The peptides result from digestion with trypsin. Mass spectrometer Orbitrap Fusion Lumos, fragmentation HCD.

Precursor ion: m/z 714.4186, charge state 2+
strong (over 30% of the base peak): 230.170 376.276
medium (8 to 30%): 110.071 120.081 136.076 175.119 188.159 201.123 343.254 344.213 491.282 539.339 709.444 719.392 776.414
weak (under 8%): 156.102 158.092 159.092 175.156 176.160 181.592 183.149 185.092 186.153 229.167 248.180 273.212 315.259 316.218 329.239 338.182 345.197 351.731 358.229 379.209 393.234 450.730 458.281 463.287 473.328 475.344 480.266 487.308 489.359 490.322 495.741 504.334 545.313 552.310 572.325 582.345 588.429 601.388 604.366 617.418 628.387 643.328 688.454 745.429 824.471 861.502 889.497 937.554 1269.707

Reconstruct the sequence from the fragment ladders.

Precursor neutral mass is 1426.823 Da (m/z 714.4186, charge state 2+).

y series, read from the C-terminus, starting from water plus a proton (19.018):
y1 376.276: +357.258 = K(+229.16)
y2 539.339: +163.063 = Y
y4 709.444: +170.105 = tentatively A + V, or G + L/I, order unknown
y5 824.471: +115.027 = D
y6 937.554: +113.083 = L/I
What is left from the last y ion to MH+: 490.28 = tentatively F + N, after taking off the terminal +229.16, order unknown

The b-ion series, read from the N-terminus, with a start of 1.007 (one proton):
b1 344.213: +343.206 = N with the terminal +229.16
b2 491.282: +147.069 = F
b3 604.366: +113.084 = L/I
b4 719.392: +115.026 = D
b5 776.414: +57.022 = G
b6 889.497: +113.083 = L/I
MH+ - H2O - last b ion: 520.32 = tentatively K(+229.16) + Y, order unknown

Answer: the peptide is [TMT6plex]-NFLDGIYK[TMT6plex], with calculated mass 1426.823 Da. Caveat: nothing in these steps tells L from I.

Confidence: 99%
Labelled peaks:
- immonium F, 120.081
- immonium Y, 136.076
- whole tag, 230.170
- a1, 316.218
- b1, 344.213
- y1, 376.276
- a2, 463.287
- b2, 491.282
- y2, 539.339
- b3, 604.366
- y4, 709.444
- b4, 719.392
- b5, 776.414
- y5, 824.471
- a6, 861.502
- b6, 889.497
- y6, 937.554